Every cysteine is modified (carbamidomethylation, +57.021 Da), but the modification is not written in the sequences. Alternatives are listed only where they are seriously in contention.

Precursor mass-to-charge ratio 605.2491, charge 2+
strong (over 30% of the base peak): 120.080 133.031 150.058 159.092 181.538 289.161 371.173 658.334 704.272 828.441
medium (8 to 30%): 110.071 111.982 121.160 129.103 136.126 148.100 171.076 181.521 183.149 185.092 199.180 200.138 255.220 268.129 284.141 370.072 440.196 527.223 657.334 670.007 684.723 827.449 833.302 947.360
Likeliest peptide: SPWSMDENLM
Confidence: confident, 99%
PTMs: none
Formula: C51H76N12O18S2
Bond coverage: 6 of 9
Source protein: Argininosuccinate synthase (Ass1, P16460)
Location: 177-186
Organism: Mus musculus
Neutral mass: 1208.484 Da
Termini: one end was not made by the enzyme
Order not shown by the fragments: S1-P2, S4-D6
Explained peaks:
y1: 150.058
b2: 185.092
b3: 371.173
b6: 704.272
b7: 833.302
b8: 947.360
b4-H2O: 440.196
immonium W: 159.092

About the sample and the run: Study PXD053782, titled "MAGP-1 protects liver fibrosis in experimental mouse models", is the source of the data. The sample originates from Mus musculus. The sample: material: liver extracellular matrix scaffold; genotype: wild type (Mfap2+/+ littermate); treatment: carbon tetrachloride (CCl4) injection; time: 8 weeks of CCl4; extract: decellularized insoluble matrix, in-solution digest. The peptides result from digestion with trypsin. The instrument in this experiment was LTQ Orbitrap Elite; ions were fragmented by HCD.